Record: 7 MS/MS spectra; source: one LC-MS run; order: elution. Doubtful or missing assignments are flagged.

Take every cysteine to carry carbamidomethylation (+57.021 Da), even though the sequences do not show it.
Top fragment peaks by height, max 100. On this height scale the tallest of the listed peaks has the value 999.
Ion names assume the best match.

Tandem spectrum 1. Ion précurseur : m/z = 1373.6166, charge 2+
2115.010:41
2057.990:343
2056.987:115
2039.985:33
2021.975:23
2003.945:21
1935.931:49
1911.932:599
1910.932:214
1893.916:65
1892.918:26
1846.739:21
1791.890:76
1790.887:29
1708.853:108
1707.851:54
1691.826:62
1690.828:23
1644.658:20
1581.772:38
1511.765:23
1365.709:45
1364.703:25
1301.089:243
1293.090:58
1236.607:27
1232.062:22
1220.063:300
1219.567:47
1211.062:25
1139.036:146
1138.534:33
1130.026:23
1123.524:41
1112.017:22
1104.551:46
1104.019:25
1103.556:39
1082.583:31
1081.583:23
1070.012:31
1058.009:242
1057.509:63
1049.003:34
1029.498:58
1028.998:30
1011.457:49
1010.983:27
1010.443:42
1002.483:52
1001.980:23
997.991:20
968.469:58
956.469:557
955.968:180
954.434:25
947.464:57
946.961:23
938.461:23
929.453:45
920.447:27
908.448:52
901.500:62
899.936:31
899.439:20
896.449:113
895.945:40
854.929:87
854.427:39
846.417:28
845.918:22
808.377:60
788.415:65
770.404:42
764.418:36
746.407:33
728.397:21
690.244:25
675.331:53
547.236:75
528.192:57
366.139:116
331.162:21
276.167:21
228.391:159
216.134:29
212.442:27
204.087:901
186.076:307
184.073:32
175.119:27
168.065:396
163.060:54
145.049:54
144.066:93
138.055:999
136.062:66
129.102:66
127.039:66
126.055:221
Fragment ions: 138.055 = oxonium HexNAc fragment, 144.066 = oxonium HexNAc fragment, 168.065 = oxonium HexNAc-2H2O, 175.119 = y1, 186.076 = oxonium HexNAc-H2O, 204.087 = oxonium HexNAc, 216.134 = b2, 276.167 = y2, 331.162 = b3, 366.139 = oxonium HexHexNAc, 528.192 = oxonium Hex2HexNAc, 547.236 = b5, 675.331 = b6, 770.404 = b7-H2O, 788.415 = b7, 854.427 = Y0++, 901.500 = b8, 920.447 = y8, 955.968 = Y1++, 1028.998 = Y1+Fuc++, 1029.498 = Y1+Fuc++ isotope, 1057.509 = Y2++, 1103.556 = b10, 1104.551 = b10 isotope, 1138.534 = Y3++, 1219.567 = Y4++, 1707.851 = Y0, 1708.853 = Y0 isotope, 1910.932 = Y1, 2056.987 = Y1+Fuc
Top candidate: SKDTDKLLSDTN[Glycan:HexNAc2Hex3Fuc1]NTR [90%]
Modified residues: an N-glycan of composition HexNAc2Hex3Fuc1 on N12 | Formula: C108H184N24O58 | Precursor mass error: +0.0 ppm | Backbone bonds with an ion: 9 of 14 | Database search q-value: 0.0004

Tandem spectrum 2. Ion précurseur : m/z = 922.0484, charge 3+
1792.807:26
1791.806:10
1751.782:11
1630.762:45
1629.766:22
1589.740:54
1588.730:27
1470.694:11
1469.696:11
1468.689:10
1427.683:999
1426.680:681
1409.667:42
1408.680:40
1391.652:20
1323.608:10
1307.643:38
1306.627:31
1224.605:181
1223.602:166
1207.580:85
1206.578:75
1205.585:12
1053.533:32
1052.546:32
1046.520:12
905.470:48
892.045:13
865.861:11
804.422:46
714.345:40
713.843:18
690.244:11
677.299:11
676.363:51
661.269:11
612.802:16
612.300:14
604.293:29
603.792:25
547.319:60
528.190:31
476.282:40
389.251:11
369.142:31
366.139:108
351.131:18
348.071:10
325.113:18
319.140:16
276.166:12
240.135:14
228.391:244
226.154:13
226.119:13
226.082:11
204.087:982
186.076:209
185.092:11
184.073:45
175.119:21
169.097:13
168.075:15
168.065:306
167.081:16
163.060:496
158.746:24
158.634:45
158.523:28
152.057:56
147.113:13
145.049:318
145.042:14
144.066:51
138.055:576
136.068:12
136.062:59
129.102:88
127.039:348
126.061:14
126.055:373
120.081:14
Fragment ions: 120.081 = immonium F, 138.055 = oxonium HexNAc fragment, 144.066 = oxonium HexNAc fragment, 168.065 = oxonium HexNAc-2H2O, 175.119 = y1, 186.076 = oxonium HexNAc-H2O, 204.087 = oxonium HexNAc, 276.166 = y2, 319.140 = b3, 366.139 = oxonium HexHexNAc, 389.251 = y3, 476.282 = y4, 528.190 = oxonium Hex2HexNAc, 547.319 = y5, 612.300 = Y0++, 612.802 = Y0++ isotope, 676.363 = y6, 713.843 = Y1++, 804.422 = y7, 905.470 = y8, 1052.546 = y9, 1223.602 = Y0, 1224.605 = Y0 isotope, 1426.680 = Y1, 1427.683 = Y1 isotope, 1629.766 = Y2, 1791.806 = Y3
Top candidate: GN[Glycan:HexNAc2Hex7]FTQEASLTR [90%]
Modified residues: an N-glycan of composition HexNAc2Hex7 on N2 | Formula: C109H178N18O64 | Precursor mass error: +0.2 ppm | Backbone bonds with an ion: 9 of 10 | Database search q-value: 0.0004

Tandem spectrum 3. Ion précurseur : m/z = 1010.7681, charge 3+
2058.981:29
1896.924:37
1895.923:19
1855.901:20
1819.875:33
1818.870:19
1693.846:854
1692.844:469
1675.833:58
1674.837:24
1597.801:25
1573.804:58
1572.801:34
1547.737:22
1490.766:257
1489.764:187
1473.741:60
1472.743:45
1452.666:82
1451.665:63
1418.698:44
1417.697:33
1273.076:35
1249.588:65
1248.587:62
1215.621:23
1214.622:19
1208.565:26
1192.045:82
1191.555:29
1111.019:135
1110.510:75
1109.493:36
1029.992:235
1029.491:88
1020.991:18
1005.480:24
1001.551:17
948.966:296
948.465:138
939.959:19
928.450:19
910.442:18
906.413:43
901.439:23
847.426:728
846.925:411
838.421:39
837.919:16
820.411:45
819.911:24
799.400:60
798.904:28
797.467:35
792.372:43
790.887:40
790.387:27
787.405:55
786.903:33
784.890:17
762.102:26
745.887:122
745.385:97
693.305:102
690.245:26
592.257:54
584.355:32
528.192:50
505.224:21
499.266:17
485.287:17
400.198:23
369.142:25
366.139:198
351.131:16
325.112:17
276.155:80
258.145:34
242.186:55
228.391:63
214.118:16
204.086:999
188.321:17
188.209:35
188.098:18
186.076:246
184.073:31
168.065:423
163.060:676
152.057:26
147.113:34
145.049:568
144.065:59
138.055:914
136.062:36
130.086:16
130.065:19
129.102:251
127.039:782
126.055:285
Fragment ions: 129.102 = y1-H2O, 130.086 = y1-NH3, 138.055 = oxonium HexNAc fragment, 144.065 = oxonium HexNAc fragment, 147.113 = y1, 168.065 = oxonium HexNAc-2H2O, 186.076 = oxonium HexNAc-H2O, 204.086 = oxonium HexNAc, 214.118 = internal VN, 242.186 = b2, 258.145 = y2-H2O, 276.155 = y2, 366.139 = oxonium HexHexNAc, 400.198 = internal WVN, 485.287 = b4, 499.266 = internal WVNV, 505.224 = y4, 528.192 = oxonium Hex2HexNAc, 584.355 = b5, 592.257 = y5, 693.305 = y6, 745.385 = Y0++, 745.887 = Y0++ isotope, 792.372 = y7, 797.467 = b7, 846.925 = Y1++, 847.426 = Y1++ isotope, 906.413 = y8, 948.465 = Y2++, 948.966 = Y2++ isotope, 1005.480 = y9, 1029.491 = Y3++, 1110.510 = Y4++, 1111.019 = Y4++ isotope, 1191.555 = y10, 1214.622 = b11, 1215.621 = b11 isotope, 1248.587 = y11, 1249.588 = y11 isotope, 1489.764 = Y0, 1490.766 = Y0 isotope, 1692.844 = Y1, 1693.846 = Y1 isotope, 1895.923 = Y2, 1896.924 = Y2 isotope
Top candidate: IKGWVN[Glycan:HexNAc2Hex7]VTSNDEK [90%]
Modified residues: an N-glycan of composition HexNAc2Hex7 on N6 | Formula: C123H200N20O67 | Precursor mass error: -1.1 ppm | Backbone bonds with an ion: 10 of 12 | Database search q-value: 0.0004

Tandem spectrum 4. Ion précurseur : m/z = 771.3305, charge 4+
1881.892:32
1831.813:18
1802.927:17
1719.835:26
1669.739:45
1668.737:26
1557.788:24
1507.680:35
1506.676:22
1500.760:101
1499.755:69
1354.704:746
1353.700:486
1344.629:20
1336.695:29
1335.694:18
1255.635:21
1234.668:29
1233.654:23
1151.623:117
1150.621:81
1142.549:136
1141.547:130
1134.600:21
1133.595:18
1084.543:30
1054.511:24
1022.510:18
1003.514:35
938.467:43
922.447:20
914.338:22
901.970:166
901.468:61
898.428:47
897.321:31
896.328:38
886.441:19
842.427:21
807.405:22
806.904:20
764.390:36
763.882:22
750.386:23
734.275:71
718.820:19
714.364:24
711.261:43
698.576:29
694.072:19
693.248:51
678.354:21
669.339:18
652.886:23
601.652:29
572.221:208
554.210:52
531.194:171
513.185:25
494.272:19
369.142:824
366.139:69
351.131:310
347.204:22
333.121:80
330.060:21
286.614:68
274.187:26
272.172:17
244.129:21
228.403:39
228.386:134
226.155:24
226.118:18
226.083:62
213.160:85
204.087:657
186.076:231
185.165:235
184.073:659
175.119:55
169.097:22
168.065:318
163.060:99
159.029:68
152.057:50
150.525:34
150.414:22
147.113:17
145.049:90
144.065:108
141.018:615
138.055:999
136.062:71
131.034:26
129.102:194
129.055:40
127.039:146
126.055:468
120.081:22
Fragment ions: 120.081 = immonium F, 138.055 = oxonium HexNAc fragment, 144.065 = oxonium HexNAc fragment, 168.065 = oxonium HexNAc-2H2O, 175.119 = y1, 185.165 = a2, 186.076 = oxonium HexNAc-H2O, 204.087 = oxonium HexNAc, 213.160 = b2, 226.118 = internal SGV-H2O, 244.129 = internal SGV, 347.204 = y3, 366.139 = oxonium HexHexNAc, 494.272 = y4, 750.386 = Y1+Fuc++, 938.467 = y9, 1150.621 = Y0, 1151.623 = Y0 isotope, 1353.700 = Y1, 1354.704 = Y1 isotope, 1499.755 = Y1+Fuc, 1500.760 = Y1+Fuc isotope
Top candidate: VISGVSN[Glycan:HexNAc4Hex6Fuc1]FTAR picked at isotope +1 [90%]
Modified residues: an N-glycan of composition HexNAc4Hex6Fuc1 on N7 | Formula: C124H205N19O70 | Backbone bonds with an ion: 4 of 10 | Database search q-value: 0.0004

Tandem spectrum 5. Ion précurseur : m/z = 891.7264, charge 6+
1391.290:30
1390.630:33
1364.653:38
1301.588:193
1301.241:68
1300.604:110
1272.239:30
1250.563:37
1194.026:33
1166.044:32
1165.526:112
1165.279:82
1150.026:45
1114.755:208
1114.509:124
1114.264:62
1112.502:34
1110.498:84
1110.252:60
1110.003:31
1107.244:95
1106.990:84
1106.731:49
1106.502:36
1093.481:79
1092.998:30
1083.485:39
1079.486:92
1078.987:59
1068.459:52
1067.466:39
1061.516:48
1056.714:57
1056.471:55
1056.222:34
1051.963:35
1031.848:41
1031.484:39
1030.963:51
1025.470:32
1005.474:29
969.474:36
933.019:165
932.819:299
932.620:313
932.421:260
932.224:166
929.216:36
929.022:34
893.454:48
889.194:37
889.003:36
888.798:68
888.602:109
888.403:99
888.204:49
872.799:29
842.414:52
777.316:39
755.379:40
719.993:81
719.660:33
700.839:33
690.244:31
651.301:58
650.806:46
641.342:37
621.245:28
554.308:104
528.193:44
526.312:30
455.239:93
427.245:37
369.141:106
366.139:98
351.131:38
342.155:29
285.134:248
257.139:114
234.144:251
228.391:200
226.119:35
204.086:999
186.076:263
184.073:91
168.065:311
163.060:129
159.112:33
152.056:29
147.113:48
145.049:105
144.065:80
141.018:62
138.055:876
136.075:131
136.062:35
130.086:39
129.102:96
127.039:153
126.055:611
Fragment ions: none made
Top candidate: no reliable match

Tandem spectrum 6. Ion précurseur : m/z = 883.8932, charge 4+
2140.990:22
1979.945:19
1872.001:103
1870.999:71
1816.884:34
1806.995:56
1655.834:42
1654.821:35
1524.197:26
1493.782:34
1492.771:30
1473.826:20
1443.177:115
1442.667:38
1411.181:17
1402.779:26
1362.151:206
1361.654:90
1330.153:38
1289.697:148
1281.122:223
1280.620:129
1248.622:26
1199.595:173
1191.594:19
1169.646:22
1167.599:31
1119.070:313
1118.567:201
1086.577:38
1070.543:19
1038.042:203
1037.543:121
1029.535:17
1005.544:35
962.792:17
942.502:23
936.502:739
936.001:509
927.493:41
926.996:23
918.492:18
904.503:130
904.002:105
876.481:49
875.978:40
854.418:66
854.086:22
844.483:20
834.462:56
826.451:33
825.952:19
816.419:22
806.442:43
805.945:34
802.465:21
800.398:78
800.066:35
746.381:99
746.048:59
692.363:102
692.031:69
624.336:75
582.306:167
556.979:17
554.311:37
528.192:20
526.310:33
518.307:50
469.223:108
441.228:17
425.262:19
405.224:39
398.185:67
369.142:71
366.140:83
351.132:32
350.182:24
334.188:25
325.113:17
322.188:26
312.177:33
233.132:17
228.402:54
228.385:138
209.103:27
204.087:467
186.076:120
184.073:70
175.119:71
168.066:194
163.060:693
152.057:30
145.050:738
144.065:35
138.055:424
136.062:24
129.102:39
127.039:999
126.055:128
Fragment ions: 138.055 = oxonium HexNAc fragment, 144.065 = oxonium HexNAc fragment, 168.066 = oxonium HexNAc-2H2O, 175.119 = y1, 186.076 = oxonium HexNAc-H2O, 204.087 = oxonium HexNAc, 233.132 = a2, 312.177 = y2, 322.188 = internal LHA, 334.188 = b3-CH4SO, 366.140 = oxonium HexHexNAc, 398.185 = b3, 405.224 = b4-CH4SO, 425.262 = y3, 441.228 = a4, 469.223 = b4, 518.307 = b5-CH4SO, 526.310 = y4, 528.192 = oxonium Hex2HexNAc, 554.311 = a5, 582.306 = b5, 624.336 = Y1+++, 692.031 = Y2+++, 692.363 = Y2+++ isotope, 746.048 = Y3+++, 746.381 = Y3+++ isotope, 800.066 = Y4+++, 800.398 = Y4+++ isotope, 816.419 = b7, 834.462 = Y0++, 854.086 = Y5+++, 936.001 = Y1++, 936.502 = Y1++ isotope, 1037.543 = Y2++, 1038.042 = Y2++ isotope, 1118.567 = Y3++, 1119.070 = Y3++ isotope, 1199.595 = Y4++, 1280.620 = Y5++, 1281.122 = Y5++ isotope, 1870.999 = Y1, 1872.001 = Y1 isotope
Top candidate: M[Oxidation]LHALPHIN[Glycan:HexNAc2Hex9]VTLHR [90%]
Modified residues: oxidation on M1 and an N-glycan of composition HexNAc2Hex9 on N9 | Formula: C144H238N26O73S | Precursor mass error: +0.2 ppm | Backbone bonds with an ion: 8 of 13 | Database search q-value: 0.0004

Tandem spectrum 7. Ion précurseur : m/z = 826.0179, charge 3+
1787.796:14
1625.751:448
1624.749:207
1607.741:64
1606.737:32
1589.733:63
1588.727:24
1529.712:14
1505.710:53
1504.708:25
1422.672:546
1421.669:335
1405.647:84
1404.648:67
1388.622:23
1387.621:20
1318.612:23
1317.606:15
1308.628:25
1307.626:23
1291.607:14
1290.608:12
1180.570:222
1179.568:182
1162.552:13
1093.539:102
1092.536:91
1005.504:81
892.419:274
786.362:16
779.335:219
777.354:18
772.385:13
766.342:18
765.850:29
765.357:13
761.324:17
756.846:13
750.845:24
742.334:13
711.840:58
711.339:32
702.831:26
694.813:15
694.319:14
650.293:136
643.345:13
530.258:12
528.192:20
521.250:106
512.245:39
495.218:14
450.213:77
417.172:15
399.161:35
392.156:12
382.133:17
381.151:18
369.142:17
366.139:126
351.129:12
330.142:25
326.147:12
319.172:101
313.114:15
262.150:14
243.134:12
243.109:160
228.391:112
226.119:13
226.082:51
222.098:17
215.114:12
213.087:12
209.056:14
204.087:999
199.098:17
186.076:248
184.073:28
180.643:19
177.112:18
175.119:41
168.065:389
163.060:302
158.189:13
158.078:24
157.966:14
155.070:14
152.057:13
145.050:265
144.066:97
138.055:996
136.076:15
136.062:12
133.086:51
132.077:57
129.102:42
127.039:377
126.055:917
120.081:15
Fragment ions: 138.055 = oxonium HexNAc fragment, 144.066 = oxonium HexNAc fragment, 168.065 = oxonium HexNAc-2H2O, 175.119 = y1, 186.076 = oxonium HexNAc-H2O, 204.087 = oxonium HexNAc, 215.114 = a2, 226.082 = b2-NH3, 243.109 = b2, 243.134 = internal LE, 262.150 = y2, 313.114 = b3-NH3, 319.172 = y3, 330.142 = b3, 366.139 = oxonium HexHexNAc, 399.161 = b4-H2O, 417.172 = b4, 450.213 = y4, 512.245 = b5-H2O, 521.250 = y5, 528.192 = oxonium Hex2HexNAc, 530.258 = b5, 643.345 = b6, 650.293 = y6, 711.339 = Y0++, 761.324 = y7-H2O, 772.385 = b7, 779.335 = y7, 892.419 = y8, 1005.504 = y9, 1092.536 = y10, 1093.539 = y10 isotope, 1162.552 = y11-NH3, 1179.568 = y11, 1180.570 = y11 isotope, 1290.608 = y12-NH3, 1291.607 = y12-NH3 isotope, 1307.626 = y12, 1308.628 = y12 isotope, 1421.669 = Y0, 1422.672 = Y0 isotope, 1624.749 = Y1
Top candidate: N[Glycan:HexNAc2Hex4]QSSILEEAMGSR [90%]
Modified residues: an N-glycan of composition HexNAc2Hex4 on N1 | Formula: C96H162N20O53S | Precursor mass error: +0.1 ppm | Backbone bonds with an ion: 12 of 12 | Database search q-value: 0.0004

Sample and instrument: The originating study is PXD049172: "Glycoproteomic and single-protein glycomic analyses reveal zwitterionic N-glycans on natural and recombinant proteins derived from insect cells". Species listed for the study: Spodoptera frugiperda and Trichoplusia ni. Sf9 cells grown 4 days in plain IPL-41 medium, lysed in urea, reduced, alkylated and trypsin-digested; C18-SPE cleanup, then IP-HILIC (TSK-Amide 80) glycopeptide fractionation; data-dependent nanoLC-ESI-MS/MS on an Orbitrap Exploris 480. Conditions of this sample: strain: Sf9; material: whole cell lysate; medium: IPL-41 medium without additives; time: 4 days; extract: tryptic glycopeptides, IP-HILIC enriched; fraction: IP-HILIC fraction 35. Cleaved with trypsin. For these measurements the instrument was Orbitrap Exploris 480.